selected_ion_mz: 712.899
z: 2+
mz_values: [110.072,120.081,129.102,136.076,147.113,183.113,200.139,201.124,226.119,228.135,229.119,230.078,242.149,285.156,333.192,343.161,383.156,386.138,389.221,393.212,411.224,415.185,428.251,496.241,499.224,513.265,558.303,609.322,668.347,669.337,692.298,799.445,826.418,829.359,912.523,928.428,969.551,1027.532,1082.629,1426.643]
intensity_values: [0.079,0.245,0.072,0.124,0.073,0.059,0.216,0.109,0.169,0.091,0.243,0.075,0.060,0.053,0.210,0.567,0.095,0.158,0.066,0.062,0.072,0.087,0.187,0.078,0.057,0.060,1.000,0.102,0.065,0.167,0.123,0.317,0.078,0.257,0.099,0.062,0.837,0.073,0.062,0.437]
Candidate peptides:
  LDNIGILQPQWK (almost certain, 99%)
PTMs: none
Chemical formula: C66H105N17O18
Intensity explained: 66%
Cleavages seen: 8 of 11
Precursor neutral mass: 1423.783 Da
Labelled peaks: y1-18 (129.10); y1 (147.11); internal NI-28 (200.14); a2 (201.12); internal QP (226.12); internal NI (228.14); b2 (229.12); internal DN (230.08); internal LQ (242.15); internal NIG (285.16); y2 (333.19); b3 (343.16); b5-17 (496.24); b5 (513.27); y4 (558.30); b6-17 (609.32); y5-17 (669.34); y6 (799.45); y7 (912.52); y8 (969.55); y9 (1082.63)

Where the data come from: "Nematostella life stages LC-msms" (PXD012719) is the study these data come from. The sample comes from Nematostella vectensis. Enzymatic digestion was performed using trypsin. Spectrometer: Q Exactive. Note that fragments of known charge are reported as if singly charged.